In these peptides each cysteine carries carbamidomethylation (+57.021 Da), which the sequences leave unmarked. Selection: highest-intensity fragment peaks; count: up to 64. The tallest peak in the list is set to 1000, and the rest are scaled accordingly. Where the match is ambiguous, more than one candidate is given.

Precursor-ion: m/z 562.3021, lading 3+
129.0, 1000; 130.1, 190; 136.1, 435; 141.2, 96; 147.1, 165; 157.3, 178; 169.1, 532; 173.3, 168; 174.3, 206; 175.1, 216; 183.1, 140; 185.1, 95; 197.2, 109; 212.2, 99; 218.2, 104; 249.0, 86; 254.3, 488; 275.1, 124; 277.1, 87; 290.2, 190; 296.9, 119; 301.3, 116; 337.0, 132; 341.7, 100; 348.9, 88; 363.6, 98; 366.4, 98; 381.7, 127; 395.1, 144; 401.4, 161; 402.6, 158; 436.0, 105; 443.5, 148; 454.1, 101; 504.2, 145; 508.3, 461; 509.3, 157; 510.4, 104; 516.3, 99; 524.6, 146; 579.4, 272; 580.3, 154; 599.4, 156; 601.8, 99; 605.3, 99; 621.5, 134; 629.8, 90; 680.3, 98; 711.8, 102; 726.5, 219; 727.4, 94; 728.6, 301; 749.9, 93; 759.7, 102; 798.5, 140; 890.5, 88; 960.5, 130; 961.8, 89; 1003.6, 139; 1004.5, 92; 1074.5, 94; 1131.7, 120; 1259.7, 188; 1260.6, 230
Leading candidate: TKPVGAGAGGYFAPHVR, firm
Modified residues: none
Monoisotopic mass: 1683.8845 Da
Share of listed intensity explained: 30%
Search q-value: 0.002
Protein match: Acetyl-CoA acetyltransferase (MSMEG_5923, A0R4R1)
Residues: 132-148
Peptide ends: one end was not made by the enzyme
Ions assigned:
175.1 y(1)
508.3 y(4)
579.4 y(5)
290.2 y(5) 2+
726.5 y(6)
1003.6 y(9)
1074.5 y(10)
1131.7 y(11)
601.8 y(12) 2+
1259.7 y(13)
728.6 y(15) 2+
341.7 b(8) 2+
212.2 b(2)-H2O
136.1 imm. Y
509.3 y(4) isotope
727.4 y(6) isotope
1004.5 y(9) isotope

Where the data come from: The sample comes from Mycolicibacterium smegmatis. Conditions of this sample: material: whole cells; medium: Middlebrook 7H9; time: mid-exponential phase (OD600 0.8); genotype: nagA deletion mutant. Digestion enzyme: trypsin. Source instrument: Orbitrap Fusion. Fragment tolerance: 0.5 m/z.